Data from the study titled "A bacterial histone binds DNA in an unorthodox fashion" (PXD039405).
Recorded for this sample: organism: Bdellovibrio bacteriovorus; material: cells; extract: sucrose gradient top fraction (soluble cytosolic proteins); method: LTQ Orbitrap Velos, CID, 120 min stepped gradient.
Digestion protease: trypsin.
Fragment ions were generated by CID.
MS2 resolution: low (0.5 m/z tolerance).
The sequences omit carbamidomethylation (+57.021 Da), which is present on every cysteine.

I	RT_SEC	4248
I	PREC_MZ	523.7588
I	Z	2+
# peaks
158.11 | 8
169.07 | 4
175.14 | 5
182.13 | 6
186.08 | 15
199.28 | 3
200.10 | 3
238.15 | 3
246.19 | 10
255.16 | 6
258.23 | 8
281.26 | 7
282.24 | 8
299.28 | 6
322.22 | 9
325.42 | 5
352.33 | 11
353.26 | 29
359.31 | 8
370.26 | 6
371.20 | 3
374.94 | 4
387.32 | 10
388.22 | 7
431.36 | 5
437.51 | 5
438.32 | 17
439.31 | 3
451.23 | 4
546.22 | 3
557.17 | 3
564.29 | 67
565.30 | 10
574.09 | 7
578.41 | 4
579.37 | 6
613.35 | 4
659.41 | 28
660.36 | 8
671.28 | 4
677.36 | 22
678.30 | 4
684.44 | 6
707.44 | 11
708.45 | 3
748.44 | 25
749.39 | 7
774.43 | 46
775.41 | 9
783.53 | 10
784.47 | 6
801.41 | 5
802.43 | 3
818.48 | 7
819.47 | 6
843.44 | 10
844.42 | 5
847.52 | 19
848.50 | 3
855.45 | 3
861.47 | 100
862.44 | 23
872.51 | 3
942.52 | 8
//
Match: NASDWNLAR
Est. probability: 0.90
Modifications: none
Formula: C44H67N15O15
Monoisotopic mass: 1045.4941 Da
Precursor error: +8.5 ppm
Explained intensity: 42%
Bond coverage: 6 of 8
Protein match: Acetyl-CoA acetyltransferase (B9G79_08785, A0A1Z3N869)
Organism: Bdellovibrio bacteriovorus
Measured neutral mass: 1045.503 Da
Matched peaks:
169.07,b2-NH3
175.14,y1
186.08,b2
246.19,y2
255.16,b3-H2O
359.31,y3
370.26,b4-H2O
546.22,a5
557.17,b5-NH3
659.41,y5
671.28,b6-NH3
774.43,y6
775.41,y6 iso1
801.41,b7
802.43,b7 iso1
843.44,y7-H2O
855.45,b8-NH3
861.47,y7
862.44,y7 iso1
872.51,b8